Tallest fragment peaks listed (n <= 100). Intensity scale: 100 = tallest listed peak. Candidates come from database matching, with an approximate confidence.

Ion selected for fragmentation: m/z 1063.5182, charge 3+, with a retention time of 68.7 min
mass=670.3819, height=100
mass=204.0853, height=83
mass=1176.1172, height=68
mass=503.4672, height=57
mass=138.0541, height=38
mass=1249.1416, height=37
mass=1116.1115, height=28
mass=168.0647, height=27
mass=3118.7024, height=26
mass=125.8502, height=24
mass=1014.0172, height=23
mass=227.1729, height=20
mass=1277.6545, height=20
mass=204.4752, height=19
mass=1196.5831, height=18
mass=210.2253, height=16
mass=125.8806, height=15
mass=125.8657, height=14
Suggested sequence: unidentified

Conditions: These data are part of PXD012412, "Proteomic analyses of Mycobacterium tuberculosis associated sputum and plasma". Organisms in this study: Mycobacterium tuberculosis and Homo sapiens. Conditions of this sample: extract: FASP tryptic digest. Proteolysis was carried out with trypsin. For these measurements the instrument was Q Exactive and fragmentation was done by HCD.